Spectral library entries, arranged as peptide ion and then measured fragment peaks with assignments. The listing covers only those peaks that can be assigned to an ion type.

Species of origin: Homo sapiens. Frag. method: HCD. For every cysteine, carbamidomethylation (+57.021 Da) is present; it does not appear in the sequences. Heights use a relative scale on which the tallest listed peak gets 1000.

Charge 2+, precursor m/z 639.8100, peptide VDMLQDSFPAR
120.080 191 = Imm-F | 158.091 27 = y_1-17 | 169.097 177 = internal PA | 175.119 371 = y_1 |
187.108 156 = a_2 | 215.102 450 = b_2 | 217.136 272 = internal ML-28 | 219.079 116 = internal DM-28 |
242.149 91 = internal LQ | 245.130 107 = internal ML | 246.155 28 = y_2 | 247.074 164 = internal DM |
318.148 33 = a_3 | 325.199 27 = y_3-18 | 326.181 238 = y_3-17 | 328.134 96 = b_3-18 |
343.208 538 = y_3 | 346.142 373 = b_3 | 360.157 102 = internal DML | 373.189 29 = internal MLQ |
401.694 48 = y_7-18^2+ | 473.250 23 = y_4-17 | 490.275 268 = y_4 | 577.309 1000 = y_5 |
674.327 42 = y_6-18 | 675.309 28 = y_6-17 | 692.335 805 = y_6 | 802.378 155 = y_7-18 |
803.368 200 = y_7-17 | 820.392 802 = y_7 | 933.474 323 = y_8 | 1064.517 104 = y_9 |
1179.546 97 = y_10
Probability correct: 0.99